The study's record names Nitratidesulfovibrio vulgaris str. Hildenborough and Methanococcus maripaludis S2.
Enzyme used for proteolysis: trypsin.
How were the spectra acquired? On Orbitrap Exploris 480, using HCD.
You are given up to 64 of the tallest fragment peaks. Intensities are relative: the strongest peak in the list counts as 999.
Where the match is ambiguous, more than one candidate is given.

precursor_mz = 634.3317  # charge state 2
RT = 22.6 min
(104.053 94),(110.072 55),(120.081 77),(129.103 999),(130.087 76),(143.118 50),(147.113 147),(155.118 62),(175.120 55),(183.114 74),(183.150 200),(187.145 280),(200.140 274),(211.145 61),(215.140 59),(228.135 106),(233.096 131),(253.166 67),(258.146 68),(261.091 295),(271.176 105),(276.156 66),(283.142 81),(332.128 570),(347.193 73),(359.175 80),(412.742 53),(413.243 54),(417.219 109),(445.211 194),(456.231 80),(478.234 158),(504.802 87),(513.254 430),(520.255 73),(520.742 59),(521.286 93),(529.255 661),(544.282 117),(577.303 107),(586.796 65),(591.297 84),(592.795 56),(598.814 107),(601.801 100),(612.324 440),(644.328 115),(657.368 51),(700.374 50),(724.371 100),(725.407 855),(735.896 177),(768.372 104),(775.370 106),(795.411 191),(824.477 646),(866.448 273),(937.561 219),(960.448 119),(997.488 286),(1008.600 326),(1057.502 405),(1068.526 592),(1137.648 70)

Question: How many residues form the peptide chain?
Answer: It has 12 residues.

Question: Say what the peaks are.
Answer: 104.053 immonium M; 120.081 immonium F; 129.103 y1-H2O; 130.087 y1-NH3; 147.113 y1; 183.114 b2-NH3; 200.140 b2; 253.166 b3-H2O; 258.146 y2-H2O; 271.176 b3; 276.156 y2; 332.128 internal-MAE; 347.193 y3; 456.231 b5-NH3; 478.234 y4; 577.303 y5; 598.814 y11^2; 724.371 y6; 795.411 y7; 866.448 y8; 997.488 y9; 1068.526 y10

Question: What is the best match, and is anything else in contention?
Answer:
1. AKAMAAFVMAEK [almost certain]

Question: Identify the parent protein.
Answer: F420-dependent methylenetetrahydromethanopterin dehydrogenase (mtd, Q6M099, Methanococcus maripaludis), residues 195 to 206.

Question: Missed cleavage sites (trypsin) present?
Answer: After K2; 1 in total.

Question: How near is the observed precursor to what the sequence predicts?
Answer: That is an error of +1.9 ppm, since the calculated m/z is 634.3305.